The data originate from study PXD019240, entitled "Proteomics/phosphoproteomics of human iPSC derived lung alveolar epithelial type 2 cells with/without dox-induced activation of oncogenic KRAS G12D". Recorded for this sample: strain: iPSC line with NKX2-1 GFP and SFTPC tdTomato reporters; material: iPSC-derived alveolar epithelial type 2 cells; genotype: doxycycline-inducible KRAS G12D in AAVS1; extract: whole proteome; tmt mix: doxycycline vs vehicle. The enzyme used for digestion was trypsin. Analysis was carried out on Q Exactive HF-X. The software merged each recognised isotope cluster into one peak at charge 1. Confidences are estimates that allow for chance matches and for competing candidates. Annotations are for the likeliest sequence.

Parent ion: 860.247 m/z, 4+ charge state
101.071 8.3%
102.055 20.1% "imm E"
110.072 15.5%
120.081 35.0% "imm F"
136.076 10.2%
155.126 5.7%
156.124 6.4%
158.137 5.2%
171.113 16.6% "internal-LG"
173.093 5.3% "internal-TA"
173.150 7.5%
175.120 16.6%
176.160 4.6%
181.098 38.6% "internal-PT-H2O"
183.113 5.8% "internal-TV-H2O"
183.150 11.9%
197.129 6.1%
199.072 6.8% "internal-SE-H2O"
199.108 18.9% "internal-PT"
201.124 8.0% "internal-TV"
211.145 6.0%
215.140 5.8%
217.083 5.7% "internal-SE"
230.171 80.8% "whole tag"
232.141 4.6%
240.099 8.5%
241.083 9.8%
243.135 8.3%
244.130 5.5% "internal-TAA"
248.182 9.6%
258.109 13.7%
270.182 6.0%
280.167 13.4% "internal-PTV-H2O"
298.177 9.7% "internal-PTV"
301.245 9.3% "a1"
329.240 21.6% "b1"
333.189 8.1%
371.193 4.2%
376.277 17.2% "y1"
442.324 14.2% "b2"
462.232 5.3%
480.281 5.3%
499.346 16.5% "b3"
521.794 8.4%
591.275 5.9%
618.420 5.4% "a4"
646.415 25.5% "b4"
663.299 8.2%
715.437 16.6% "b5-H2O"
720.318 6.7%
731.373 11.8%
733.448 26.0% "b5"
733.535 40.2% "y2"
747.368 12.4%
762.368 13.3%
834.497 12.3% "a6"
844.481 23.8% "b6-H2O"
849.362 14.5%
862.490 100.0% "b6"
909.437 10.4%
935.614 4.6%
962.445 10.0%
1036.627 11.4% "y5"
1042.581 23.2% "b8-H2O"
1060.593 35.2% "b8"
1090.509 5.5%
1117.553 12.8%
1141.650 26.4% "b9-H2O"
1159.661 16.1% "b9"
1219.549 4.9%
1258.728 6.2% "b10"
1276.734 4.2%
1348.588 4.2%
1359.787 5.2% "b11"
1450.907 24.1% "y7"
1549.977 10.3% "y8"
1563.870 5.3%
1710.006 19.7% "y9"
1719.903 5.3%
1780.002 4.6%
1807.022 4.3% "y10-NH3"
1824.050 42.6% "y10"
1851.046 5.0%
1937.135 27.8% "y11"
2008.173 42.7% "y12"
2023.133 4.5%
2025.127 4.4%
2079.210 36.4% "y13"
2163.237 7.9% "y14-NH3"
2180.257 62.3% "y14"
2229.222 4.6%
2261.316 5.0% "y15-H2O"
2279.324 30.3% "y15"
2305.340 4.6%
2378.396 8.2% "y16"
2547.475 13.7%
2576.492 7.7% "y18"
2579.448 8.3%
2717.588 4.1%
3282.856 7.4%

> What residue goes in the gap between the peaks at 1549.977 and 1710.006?
Between the peaks lies a gap of 160.029, matching cysteine (C) with carbamidomethylation, for which the residue mass is 160.031.

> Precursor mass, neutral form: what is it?
3436.959 Da, i.e. (m/z − 1.00728) × 4.

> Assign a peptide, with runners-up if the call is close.
[TMT6plex]-VLGFSEPTVVTAALNC[Carbamidomethyl]VGK[TMT6plex]GMDK[TMT6plex]K[TMT6plex]
Estimated confidence: 0.99

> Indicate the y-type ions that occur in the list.
y1, y2, y5, y7, y8, y9, y10, y11, y12, y13, y14, y15, y16 and y18.

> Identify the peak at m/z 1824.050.
Peak m/z 1824.050 -> y10: the last 10 residues (NCVGKGMDKK), charge 1+.

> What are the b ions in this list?
b1, b2, b3, b4, b5, b6, b8, b9, b10 and b11.

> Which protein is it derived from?
U4/U6 small nuclear ribonucleoprotein Prp3 (PRPF3, O43395), residues 22 to 45.